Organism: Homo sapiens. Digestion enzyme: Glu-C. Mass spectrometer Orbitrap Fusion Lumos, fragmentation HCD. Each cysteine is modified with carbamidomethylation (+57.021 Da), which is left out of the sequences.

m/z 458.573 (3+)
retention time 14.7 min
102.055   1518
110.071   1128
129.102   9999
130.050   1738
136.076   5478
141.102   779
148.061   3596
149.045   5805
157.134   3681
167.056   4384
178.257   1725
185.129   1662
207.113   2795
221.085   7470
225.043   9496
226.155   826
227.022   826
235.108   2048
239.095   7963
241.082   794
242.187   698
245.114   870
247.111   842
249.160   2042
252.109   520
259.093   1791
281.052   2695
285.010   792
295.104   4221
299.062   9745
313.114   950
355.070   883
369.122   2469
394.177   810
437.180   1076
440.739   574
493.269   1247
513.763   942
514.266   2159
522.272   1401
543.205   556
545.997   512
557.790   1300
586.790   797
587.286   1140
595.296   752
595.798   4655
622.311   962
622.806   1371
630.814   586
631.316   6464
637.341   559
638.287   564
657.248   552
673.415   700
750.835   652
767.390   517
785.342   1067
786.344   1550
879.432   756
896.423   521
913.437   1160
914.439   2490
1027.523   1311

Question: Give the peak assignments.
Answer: {"y1 +E": 148.061, "y4 +HEE": 543.205, "y5 +N": 657.248, "y6 +K": 785.342, "y7 +K": 913.437, "y8^2 +L": 513.763, "y9^2 +Y": 595.296, "y10^2 +A": 630.814, "b2 +LA": 185.129, "y1-H2O": 130.050, "y2-H2O": 259.093, "a2": 157.134, "immonium E": 102.055, "immonium H": 110.071, "immonium Y": 136.076}

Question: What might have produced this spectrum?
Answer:
- LAYLKKNHEEE (confident)

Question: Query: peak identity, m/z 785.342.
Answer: The signal at m/z 785.342 corresponds to y6, namely the last 6 residues (KNHEEE), charge 1+.

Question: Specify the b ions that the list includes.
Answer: b2.

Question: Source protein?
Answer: Keratin, type I cytoskeletal 14 (KRT14, P02533), residues 246 to 256 (other genes whose proteins hold it: 5).